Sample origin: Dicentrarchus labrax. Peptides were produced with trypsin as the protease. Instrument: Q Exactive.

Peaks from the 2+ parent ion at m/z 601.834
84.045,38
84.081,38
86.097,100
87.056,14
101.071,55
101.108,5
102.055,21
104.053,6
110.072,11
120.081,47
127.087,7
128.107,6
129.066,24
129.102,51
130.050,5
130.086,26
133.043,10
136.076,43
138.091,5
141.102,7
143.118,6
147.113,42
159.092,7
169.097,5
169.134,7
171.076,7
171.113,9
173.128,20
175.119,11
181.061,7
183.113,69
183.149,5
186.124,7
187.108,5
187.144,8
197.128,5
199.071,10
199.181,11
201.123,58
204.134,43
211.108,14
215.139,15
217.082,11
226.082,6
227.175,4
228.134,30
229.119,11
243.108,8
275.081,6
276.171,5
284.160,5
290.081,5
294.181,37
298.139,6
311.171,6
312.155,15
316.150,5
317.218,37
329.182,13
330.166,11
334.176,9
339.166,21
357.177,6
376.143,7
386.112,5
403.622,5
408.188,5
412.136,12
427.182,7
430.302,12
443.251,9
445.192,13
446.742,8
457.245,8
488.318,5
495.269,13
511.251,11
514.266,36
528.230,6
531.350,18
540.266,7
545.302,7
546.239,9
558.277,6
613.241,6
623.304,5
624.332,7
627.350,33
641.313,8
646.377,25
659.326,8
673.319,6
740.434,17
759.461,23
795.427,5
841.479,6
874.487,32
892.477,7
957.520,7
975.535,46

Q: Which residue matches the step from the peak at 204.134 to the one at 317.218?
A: It works out to 113.084, which fits leucine or isoleucine (L/I) (residue mass 113.084).

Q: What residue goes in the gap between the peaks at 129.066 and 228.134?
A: Here the gap is 99.068, a match for valine (V) with its residue mass of 99.068.

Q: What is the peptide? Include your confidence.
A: GAVTDLDTLLGK
Confidence in the match: confident
Other possibilities: none found

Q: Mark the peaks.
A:
- K-NH3 immonium, 84.081
- L/I immonium, 86.097
- a2, 101.071
- K immonium, 101.108
- b2, 129.066
- y1-H2O, 129.102
- y1-NH3, 130.086
- y1, 147.113
- y2-H2O, 186.124
- y2-NH3, 187.108
- y2, 204.134
- b3, 228.134
- internal-VTD-H2O, 298.139
- b4-H2O, 311.171
- internal-TDL-H2O, 312.155
- internal-VTD, 316.150
- y3, 317.218
- b4, 329.182
- internal-TDL, 330.166
- y4, 430.302
- internal-LDTL, 443.251
- internal-TDLD, 445.192
- y5, 531.350
- y6, 646.377
- y7, 759.461
- y8, 874.487
- y9-H2O, 957.520
- y9, 975.535

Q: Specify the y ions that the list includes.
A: y1, y2, y3, y4, y5, y6, y7, y8 and y9.